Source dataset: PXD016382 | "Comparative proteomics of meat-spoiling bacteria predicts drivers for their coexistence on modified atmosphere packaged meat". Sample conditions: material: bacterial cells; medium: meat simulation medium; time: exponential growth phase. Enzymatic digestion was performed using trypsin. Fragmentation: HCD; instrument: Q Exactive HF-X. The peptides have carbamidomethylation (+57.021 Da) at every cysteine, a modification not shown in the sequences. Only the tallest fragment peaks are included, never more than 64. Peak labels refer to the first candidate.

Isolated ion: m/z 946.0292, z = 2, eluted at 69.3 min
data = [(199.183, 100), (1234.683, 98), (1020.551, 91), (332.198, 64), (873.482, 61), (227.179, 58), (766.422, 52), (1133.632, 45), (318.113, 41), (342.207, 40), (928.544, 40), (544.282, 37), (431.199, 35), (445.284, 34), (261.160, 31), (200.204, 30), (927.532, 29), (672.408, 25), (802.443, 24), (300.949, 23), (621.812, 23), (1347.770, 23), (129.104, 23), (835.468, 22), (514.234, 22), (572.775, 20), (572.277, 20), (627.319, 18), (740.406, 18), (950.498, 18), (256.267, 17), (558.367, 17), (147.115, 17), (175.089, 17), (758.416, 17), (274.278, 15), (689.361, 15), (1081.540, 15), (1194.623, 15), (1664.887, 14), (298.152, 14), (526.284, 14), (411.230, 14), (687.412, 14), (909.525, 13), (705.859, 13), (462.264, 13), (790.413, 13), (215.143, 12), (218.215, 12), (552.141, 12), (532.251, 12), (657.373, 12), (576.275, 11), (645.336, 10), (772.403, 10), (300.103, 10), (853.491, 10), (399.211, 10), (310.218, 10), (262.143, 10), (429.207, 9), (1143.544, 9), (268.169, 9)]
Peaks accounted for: a2 (199.183), y11 (1234.683), y9 (1020.551), y3 (332.198), y8 (873.482), b2 (227.179), y13-H2O++ (766.422), y10 (1133.632), int. DW[Oxidation] (318.113), b3 (342.207), b4 (544.282), int. IDW[Oxidation] (431.199), y4 (445.284), y2 (261.160), y7 (802.443), y12 (1347.770), y1-H2O (129.104), b6-H2O (740.406), y5 (558.367), y1 (147.115), b6 (758.416), y14 (1664.887), y6 (687.412), int. LT (215.143), int. DW[Oxidation]LT (532.251), b5 (657.373), b7-H2O (853.491), int. ADEL (429.207)
Best hit: LIDW[Oxidation]LTLFADELIANK, probability 90%
PTMs: oxidation on W4 | Chemical formula: C89H139N19O26 | Intensity explained: 63% | Organism: Brochothrix thermosphacta | Order taken from the database: none